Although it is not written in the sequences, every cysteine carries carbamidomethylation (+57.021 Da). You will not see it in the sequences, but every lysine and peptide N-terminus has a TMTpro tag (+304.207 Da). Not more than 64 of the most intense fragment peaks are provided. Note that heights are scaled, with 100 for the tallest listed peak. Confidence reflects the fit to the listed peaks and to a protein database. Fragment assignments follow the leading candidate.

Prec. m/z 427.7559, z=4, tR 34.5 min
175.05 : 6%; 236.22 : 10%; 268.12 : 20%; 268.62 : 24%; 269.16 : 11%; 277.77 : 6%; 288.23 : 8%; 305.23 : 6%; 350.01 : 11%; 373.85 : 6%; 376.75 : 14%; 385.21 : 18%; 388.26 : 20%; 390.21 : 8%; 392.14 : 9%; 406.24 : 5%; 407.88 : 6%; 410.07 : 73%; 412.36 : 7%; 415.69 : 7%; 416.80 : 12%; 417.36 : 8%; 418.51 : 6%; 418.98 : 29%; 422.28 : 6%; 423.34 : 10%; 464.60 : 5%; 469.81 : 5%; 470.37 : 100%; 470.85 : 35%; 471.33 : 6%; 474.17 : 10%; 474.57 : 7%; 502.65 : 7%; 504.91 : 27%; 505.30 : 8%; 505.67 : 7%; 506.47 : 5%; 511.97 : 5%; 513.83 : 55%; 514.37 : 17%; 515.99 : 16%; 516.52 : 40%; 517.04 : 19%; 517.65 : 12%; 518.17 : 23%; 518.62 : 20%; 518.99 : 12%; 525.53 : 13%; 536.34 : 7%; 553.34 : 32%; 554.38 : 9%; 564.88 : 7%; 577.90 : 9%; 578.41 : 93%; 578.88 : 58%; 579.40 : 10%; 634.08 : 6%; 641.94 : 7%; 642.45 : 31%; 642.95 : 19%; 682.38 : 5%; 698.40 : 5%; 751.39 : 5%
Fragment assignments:
y1	175.05
y2	288.23
y4	553.34
y5	682.38
y6++	385.21
b1	406.24
b3++	470.37
b4++	513.83
b5++	578.41
b6++	642.45
b4-H2O++	504.91
p-H2O++++	423.34
y4 13C	554.38
Peptide: TTKSEQHLR
Confidence: almost certain, 99%
Mods: only the fixed ones; Formula: C61[13C]14H128N18[15N]4O22; Monoisotopic mass: 1706.9925 Da; Intensity explained: 36%; Cleavages seen: 7 of 8; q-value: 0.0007; Neutral mass: 1706.994 Da; Residues the ladder does not order: T2-K3

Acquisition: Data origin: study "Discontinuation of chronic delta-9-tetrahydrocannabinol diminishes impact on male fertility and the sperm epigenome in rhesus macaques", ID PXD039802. The sample was prepared from Macaca mulatta. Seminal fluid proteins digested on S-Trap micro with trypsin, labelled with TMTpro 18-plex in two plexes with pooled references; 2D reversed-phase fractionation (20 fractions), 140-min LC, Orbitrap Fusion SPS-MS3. Experimental condition: run type: fraction series; material: seminal fluid; mixed conditions: pre-THC, moderate THC, heavy THC and post-discontinuation samples plus pooled reference. The proteins had been digested by trypsin. The peptides were measured on Orbitrap Fusion. Low-resolution MS/MS; allow 0.5 m/z on fragment masses.